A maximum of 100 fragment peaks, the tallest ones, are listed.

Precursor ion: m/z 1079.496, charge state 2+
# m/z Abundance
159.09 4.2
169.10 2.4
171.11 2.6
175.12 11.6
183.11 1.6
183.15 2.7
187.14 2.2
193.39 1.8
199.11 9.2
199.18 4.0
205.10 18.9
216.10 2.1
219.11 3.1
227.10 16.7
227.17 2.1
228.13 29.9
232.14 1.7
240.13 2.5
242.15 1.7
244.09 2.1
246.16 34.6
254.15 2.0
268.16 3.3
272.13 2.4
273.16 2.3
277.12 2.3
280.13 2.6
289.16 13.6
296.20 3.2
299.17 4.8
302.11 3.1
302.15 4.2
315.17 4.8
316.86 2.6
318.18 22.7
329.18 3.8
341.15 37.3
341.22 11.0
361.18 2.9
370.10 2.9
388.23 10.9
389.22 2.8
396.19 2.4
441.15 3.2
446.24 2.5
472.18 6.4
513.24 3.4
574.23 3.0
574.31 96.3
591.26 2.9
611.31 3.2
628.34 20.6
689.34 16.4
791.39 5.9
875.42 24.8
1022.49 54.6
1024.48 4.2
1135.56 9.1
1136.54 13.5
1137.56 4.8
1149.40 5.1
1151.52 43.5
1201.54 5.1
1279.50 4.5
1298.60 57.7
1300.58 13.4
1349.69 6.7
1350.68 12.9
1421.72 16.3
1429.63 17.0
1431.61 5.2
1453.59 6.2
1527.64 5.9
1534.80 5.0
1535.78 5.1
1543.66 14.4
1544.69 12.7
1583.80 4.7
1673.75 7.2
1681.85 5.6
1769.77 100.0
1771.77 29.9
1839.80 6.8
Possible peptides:
#1 FGIAPENMFEFWDWVGGR, 99%
Modified residues: none; Elemental formula: C103H136N24O26S; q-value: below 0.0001; From protein: Glucose-6-phosphate isomerase (G4VPH5); Protein positions: 247-264; Organism: Schistosoma mansoni
Assigned peaks: y14 at 1769.77 | y5 at 574.31 | y10 at 1298.60 | y8 at 1022.49 | y9 at 1151.52 | PEN internal at 341.15 | y7 at 875.42 | b3 at 318.18 | b2 at 205.10 | y11 at 1429.63 | PE internal at 227.10 | y6 at 689.34 | y12 at 1543.66 | y3 at 289.16 | y1 at 175.12 | y4 at 388.23 | PE-CO internal at 199.11 | imm. W at 159.09 | WD internal at 302.11 | b4 at 389.22 | GI internal at 171.11 | AP internal at 169.10 | y3-NH3 at 272.13 | FE internal at 277.12 | EN internal at 244.09 | EN-CO internal at 216.10 | y2 at 232.14 | GIA internal at 242.15

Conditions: Sample organism: Schistosoma mansoni. The sample: material: male posterior third (back end); time: adult, 45 days after mouse infection; sex: male. Protease: trypsin.